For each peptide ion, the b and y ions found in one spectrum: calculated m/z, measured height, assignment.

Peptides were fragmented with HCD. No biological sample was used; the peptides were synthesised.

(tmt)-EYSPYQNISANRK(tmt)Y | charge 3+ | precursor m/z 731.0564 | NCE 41
BEGIN PEAKS
182.081 6 "y1"
348.224 2 "y3^2"
359.213 77 "b1"
440.764 2 "y5^2"
484.280 2 "y6^2"
522.276 44 "b2"
539.339 21 "y2"
540.822 3 "y7^2"
597.843 2 "y8^2"
609.308 100 "b3"
661.873 4 "y9^2"
695.440 2 "y3"
706.361 5 "b4"
743.404 3 "y10^2"
791.931 10 "y11^2"
809.483 2 "y4"
826.915 2 "b12^2"
835.447 6 "y12^2"
869.424 20 "b5"
880.520 3 "y5"
916.978 4 "y13^2"
967.552 11 "y6"
997.483 8 "b6"
1080.636 3 "y7"
1111.526 6 "b7"
1194.679 6 "y8"
1322.738 3 "y9"
1582.854 2 "y11"
END PEAKS

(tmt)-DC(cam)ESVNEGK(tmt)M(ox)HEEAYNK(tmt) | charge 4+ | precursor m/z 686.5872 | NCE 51
BEGIN PEAKS
345.197 62 "b1"
376.276 60 "y1"
490.319 62 "y2"
505.228 74 "b2"
634.270 100 "b3"
653.382 32 "y3"
721.302 93 "b4"
724.419 25 "y4"
739.372 26 "b9^2"
820.371 25 "b5"
853.462 12 "y5"
934.414 16 "b6"
1063.456 7 "b7"
1120.478 9 "b8"
END PEAKS

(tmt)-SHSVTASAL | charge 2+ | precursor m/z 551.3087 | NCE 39
BEGIN PEAKS
132.102 29 "y1"
203.139 26 "y2"
317.202 20 "b1"
320.684 83 "b4^2"
371.208 100 "b5^2"
406.727 54 "b6^2"
450.243 17 "b7^2"
454.261 69 "b2"
541.293 100 "b3"
640.362 51 "b4"
741.409 29 "b5"
812.446 17 "b6"
END PEAKS

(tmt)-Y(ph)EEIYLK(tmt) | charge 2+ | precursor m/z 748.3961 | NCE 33
BEGIN PEAKS
376.276 100 "y1"
473.200 29 "b1"
489.360 46 "y2"
602.242 24 "b2"
652.423 58 "y3"
731.285 54 "b3"
765.507 26 "y4"
844.369 39 "b4"
894.550 14 "y5"
1007.432 29 "b5"
1023.592 12 "y6"
1120.516 22 "b6"
END PEAKS

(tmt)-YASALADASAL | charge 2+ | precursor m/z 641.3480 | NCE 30
BEGIN PEAKS
132.102 12 "y1"
203.139 19 "y2"
290.171 5 "y3"
464.271 8 "b2"
551.303 10 "b3"
622.340 100 "b4"
735.424 84 "b5"
806.461 53 "b6"
921.488 40 "b7"
992.525 18 "b8"
1079.557 9 "b9"
END PEAKS